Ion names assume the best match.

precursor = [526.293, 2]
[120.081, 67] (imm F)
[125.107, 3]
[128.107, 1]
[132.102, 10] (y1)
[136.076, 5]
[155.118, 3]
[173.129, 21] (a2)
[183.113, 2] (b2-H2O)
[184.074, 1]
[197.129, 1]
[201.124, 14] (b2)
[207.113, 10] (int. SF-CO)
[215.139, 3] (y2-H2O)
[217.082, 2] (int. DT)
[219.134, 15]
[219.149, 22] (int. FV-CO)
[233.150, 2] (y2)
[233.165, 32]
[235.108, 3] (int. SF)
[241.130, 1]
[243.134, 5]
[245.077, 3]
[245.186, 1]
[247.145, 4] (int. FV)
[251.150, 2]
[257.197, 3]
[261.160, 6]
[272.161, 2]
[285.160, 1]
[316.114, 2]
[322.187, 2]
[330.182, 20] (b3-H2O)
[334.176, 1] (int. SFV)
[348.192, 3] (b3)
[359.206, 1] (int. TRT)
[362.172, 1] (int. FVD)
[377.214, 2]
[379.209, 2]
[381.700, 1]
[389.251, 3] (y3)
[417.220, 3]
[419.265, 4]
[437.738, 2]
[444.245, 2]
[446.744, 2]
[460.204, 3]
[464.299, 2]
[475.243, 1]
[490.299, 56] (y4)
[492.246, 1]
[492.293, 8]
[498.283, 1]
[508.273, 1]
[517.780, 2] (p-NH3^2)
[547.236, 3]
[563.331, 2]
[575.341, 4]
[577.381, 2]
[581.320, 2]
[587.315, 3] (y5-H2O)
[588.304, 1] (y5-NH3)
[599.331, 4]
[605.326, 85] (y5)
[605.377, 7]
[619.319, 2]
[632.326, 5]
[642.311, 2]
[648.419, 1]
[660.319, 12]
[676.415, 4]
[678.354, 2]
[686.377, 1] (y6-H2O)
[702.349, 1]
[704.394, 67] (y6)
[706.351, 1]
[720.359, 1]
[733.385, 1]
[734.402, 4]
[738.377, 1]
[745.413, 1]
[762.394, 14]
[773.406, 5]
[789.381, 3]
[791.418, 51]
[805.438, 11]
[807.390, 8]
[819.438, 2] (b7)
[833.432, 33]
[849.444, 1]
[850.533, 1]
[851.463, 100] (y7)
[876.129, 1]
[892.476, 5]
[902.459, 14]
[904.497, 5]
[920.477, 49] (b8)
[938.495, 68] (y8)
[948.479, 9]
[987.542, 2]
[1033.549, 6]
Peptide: LSFVDTRTL
Estimated probability: 99%
Alternatives: n/a
Chemical formula: C47H78N12O15 | Share of listed intensity explained: 64% | Backbone bonds with an ion: 8 of 8 | Residues the ladder does not order: none

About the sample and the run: Species sampled: Homo sapiens. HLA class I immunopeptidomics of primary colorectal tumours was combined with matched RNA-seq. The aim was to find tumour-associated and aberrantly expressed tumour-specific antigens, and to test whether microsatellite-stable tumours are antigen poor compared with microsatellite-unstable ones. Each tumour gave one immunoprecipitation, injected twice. Frozen tumour tissue was homogenised and lysed in CHAPS. MHC I complexes were immunoprecipitated with W6/32, eluted with acid and peptides desalted on C18 stage tips. Runs used a nanoLC Aurora 25 cm C18 column with a 106 min gradient on an Orbitrap Ascend in DDA mode. The sample: material: primary tumor tissue (colon); clinical group: colorectal adenocarcinoma; extract: HLA class I peptides (W6/32 immunoprecipitation). Note that the peptides were measured with no protease digestion. Run on Orbitrap Ascend.